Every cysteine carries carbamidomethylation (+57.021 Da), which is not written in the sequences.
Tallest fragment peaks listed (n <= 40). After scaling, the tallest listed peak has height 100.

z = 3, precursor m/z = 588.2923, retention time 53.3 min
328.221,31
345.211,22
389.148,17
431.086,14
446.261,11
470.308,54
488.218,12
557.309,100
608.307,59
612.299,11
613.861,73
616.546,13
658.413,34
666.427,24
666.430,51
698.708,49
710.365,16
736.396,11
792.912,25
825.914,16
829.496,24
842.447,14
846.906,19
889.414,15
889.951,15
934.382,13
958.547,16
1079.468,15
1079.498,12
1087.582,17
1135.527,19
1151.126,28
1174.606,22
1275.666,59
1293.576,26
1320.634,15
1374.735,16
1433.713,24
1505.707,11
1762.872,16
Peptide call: VCEVTSEEYPVPVVR (99%)
Mods: only the fixed ones; Chemical formula: C77H123N19O26S; Calculated monoisotopic mass: 1761.8607 Da; Mass error: -3.2 ppm; Share of listed intensity explained: 33%; Cleavages seen: 8 of 14; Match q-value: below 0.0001; Neutral mass: 1761.855 Da; Order taken from the database: V1-E3, P10-V11, P12-R15
Peak assignments: 470.308 [y4] | 666.430 [y6] | 829.496 [y7] | 958.547 [y8] | 1087.582 [y9] | 1174.606 [y10] | 1275.666 [y11] | 1374.735 [y12] | 389.148 [b3] | 488.218 [b4] | 934.382 [b8] | 1293.576 [b11] | 1762.872 [p]

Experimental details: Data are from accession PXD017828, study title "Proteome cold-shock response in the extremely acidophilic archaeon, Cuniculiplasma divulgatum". Sample from Cuniculiplasma divulgatum. The sample: strain: S5 (JCM 30642T); material: cells; medium: modified DSMZ medium 88. Protease used: trypsin.